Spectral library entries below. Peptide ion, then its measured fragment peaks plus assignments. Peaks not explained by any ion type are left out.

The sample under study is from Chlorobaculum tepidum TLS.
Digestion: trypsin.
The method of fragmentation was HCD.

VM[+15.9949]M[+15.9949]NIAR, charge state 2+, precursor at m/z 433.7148
556.320;100.0 = y5-CH4SO
620.318;58.8 = y5
473.283;57.7 = y4
703.356;52.9 = y6-CH4SO
246.156;29.1 = y2
401.716;29.0 = precursor-CH4SO^2
183.112;23.0 = b2-CH4SO
384.180;22.2 = y6^2
359.240;19.9 = y3
247.111;15.1 = b2
352.181;14.3 = y6-CH4SO^2
310.662;13.4 = y5^2
767.352;12.9 = y6
456.257;8.1 = y4-NH3
302.150;5.1 = y5-NH3^2
Reliability: 0.99

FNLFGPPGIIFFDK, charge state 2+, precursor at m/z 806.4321
262.119;100.0 = b2
1090.595;42.8 = y10
1033.573;42.5 = y9
375.203;21.9 = b3
1237.663;21.3 = y11
936.521;20.9 = y8
556.277;19.1 = y4
245.092;17.1 = b2-NH3
669.361;13.2 = y5
517.290;11.3 = y9^2
234.123;10.0 = a2
262.139;9.5 = y2
365.219;9.1 = internal PPGI
478.303;9.1 = internal PPGII
409.208;7.4 = y3
233.165;6.9 = internal LF-CO
625.371;5.4 = internal PPGIIF
261.159;5.3 = internal LF
839.469;4.8 = y7
358.175;4.6 = b3-NH3
357.194;4.1 = b3-H2O
1350.738;3.9 = b12
1015.557;3.8 = y9-H2O
Reliability: 0.99

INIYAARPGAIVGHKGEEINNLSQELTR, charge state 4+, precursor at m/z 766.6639
228.134;100.0 = b2
733.384;95.0 = y6
946.507;37.5 = y26^3+i
1502.745;36.3 = y13
200.139;32.0 = a2
908.479;27.0 = y25^3
1074.554;24.4 = y9
211.108;22.5 = b2-NH3
846.468;21.4 = y7
984.521;21.1 = y27^3+i
946.173;17.4 = y26^3
646.352;16.1 = b6
341.218;14.1 = b3
1109.587;13.7 = b21^2
960.515;11.7 = y8
389.251;11.3 = y3
1052.570;10.5 = b20^2
854.121;10.4 = y24^3
1187.641;10.2 = y10
276.166;10.2 = y2
1316.684;10.1 = y11
518.293;9.5 = y4
815.926;9.4 = y14^2
1485.709;9.4 = y13-NH3
899.512;8.7 = b8
984.189;8.3 = y27^3
Reliability: 0.99